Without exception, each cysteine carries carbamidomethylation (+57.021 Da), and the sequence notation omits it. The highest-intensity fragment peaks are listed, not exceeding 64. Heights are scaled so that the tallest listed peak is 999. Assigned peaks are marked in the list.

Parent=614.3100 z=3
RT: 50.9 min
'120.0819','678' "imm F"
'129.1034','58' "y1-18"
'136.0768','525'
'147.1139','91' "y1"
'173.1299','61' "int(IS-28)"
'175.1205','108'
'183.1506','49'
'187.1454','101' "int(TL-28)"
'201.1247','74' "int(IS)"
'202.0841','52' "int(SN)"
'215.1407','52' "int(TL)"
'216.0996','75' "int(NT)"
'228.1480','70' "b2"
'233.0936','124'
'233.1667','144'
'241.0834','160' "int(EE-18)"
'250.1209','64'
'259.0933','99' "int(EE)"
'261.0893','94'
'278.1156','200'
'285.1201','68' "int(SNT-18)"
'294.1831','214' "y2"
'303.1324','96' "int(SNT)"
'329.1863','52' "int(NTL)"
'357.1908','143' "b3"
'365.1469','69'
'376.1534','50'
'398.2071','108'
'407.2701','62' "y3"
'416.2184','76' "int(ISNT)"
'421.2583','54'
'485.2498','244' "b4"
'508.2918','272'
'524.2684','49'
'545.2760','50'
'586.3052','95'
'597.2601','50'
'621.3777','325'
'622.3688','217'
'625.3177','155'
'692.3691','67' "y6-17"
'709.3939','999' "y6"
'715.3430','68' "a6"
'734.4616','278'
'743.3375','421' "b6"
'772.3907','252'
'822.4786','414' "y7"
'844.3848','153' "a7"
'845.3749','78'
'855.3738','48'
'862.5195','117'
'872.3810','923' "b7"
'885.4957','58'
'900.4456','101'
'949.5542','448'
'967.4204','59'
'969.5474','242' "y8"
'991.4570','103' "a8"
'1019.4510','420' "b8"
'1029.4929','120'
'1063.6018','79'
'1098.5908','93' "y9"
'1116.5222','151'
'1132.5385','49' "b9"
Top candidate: RAEQEEEFISNTLFK [firm, 99%]
Formula: C81H125N21O28
Error: +4.3 ppm
Bond coverage: 10 of 14
Protein: Coiled-coil domain-containing protein 6 (CCDC6, Q16204)
Organism: Homo sapiens
Measured neutral mass: 1839.908 Da
Order not shown by the fragments: R1-A2, S10-T12

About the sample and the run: Sample species: Homo sapiens. Note that fragmentation was by HCD.